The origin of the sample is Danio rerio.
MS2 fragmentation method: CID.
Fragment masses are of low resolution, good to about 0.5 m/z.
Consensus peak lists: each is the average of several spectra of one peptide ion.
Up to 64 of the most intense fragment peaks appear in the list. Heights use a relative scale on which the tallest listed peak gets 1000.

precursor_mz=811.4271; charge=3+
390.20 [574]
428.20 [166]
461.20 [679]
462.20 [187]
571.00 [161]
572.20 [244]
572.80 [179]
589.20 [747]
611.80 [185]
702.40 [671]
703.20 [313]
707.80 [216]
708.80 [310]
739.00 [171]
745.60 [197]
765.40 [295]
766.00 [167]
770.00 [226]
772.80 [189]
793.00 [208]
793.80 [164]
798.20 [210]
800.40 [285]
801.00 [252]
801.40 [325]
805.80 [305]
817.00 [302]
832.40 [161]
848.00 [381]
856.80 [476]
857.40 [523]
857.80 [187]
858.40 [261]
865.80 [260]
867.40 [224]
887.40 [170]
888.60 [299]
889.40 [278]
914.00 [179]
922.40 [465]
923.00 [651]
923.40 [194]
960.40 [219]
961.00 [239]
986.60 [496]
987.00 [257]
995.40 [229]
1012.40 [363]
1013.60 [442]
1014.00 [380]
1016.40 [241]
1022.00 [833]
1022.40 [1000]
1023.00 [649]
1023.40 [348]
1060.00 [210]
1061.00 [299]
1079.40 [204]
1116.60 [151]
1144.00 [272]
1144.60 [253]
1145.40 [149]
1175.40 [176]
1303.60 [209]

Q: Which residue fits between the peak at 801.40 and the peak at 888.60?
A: A residue mass of 87.03, that of serine (S), matches the observed gap of 87.20.

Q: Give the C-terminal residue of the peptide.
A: K (lysine).

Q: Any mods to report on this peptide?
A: No, none to report.

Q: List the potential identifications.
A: SILAQEEQIYQLQSVLQANEK
Posterior probability: 99%

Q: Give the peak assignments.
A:
  390.20 y3
  461.20 y4
  589.20 y5
  702.40 y6
  801.40 y7
  888.60 y8
  1016.40 y9
  960.40 y16²⁺
  1060.00 y18²⁺
  1116.60 y19²⁺
  1012.40 b9
  1175.40 b10
  1303.60 b11
  708.80 b12²⁺
  772.80 b13²⁺
  865.80 b15²⁺
  922.40 b16²⁺
  986.60 b17²⁺
  1022.40 b18²⁺
  1079.40 b19²⁺
  1144.00 b20²⁺
  572.20 y5-NH3
  995.40 b9-NH3
  805.80 precursor-H2O³⁺
  462.20 y4 13C

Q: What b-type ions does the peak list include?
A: b9, b10, b11, b12, b13, b15, b16, b17, b18, b19 and b20.

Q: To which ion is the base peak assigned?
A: At m/z 1022.40 the ion is b18²⁺, which denotes the first 18 residues (SILAQEEQIYQLQSVLQA), charge 2+.

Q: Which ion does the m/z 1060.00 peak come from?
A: Ion: y18²⁺. m/z: 1060.00. Corresponds to the last 18 residues (AQEEQIYQLQSVLQANEK), charge 2+.